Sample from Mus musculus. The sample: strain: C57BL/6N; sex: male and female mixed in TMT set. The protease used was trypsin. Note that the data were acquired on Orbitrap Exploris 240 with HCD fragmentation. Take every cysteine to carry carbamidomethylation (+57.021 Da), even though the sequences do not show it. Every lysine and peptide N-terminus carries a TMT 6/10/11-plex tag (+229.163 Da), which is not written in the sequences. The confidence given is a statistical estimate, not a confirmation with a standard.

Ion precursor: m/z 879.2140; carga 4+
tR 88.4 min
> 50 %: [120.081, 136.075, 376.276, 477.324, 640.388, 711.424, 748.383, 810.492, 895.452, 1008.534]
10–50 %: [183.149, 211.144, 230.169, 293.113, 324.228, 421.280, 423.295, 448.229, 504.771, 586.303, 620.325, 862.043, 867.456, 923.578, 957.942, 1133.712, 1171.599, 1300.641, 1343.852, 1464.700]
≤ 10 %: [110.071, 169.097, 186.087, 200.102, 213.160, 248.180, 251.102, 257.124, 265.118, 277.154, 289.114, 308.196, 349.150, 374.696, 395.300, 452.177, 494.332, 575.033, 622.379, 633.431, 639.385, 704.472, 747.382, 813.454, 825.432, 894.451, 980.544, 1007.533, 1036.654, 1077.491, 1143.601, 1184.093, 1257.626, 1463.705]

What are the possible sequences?
GFADQFLYEYSSNYGQAPLPLLVAYTK, 99%

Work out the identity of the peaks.
F immonium	120.081
Y immonium	136.075
int AP	169.097
int PL-CO	183.149
int GQ	186.087
int QA	200.102
int PL	211.144
int LV	213.160
whole tag	230.169
int YS	251.102
int GQA	257.124
int YT	265.118
int LY	277.154
int SSN	289.114
int YE	293.113
int PLP	308.196
int LPL	324.228
int YGQ	349.150
y1	376.276
int PLPL	421.280
int PLLV	423.295
int YSSN	452.177
y2	477.324
int PLLVA	494.332
b4	620.325
y3-H2O	622.379
int PLPLLV	633.431
y3	640.388
y4	711.424
b5	748.383
y5	810.492
a6	867.456
b6	895.452
y6	923.578
a7	980.544
b7	1008.534
y7	1036.654
y8	1133.712
a8	1143.601
b8	1171.599
b9	1300.641
y10	1343.852
b10	1463.705
b10 13C	1464.700

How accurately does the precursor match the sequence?
Against the calculated m/z of 879.2141, the error is -0.1 ppm.

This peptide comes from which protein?
Vitamin D-binding protein (Gc, P21614), residues 154 to 180.

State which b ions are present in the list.
b4, b5, b6, b7, b8, b9 and b10.

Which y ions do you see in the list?
y1, y2, y3, y4, y5, y6, y7, y8 and y10.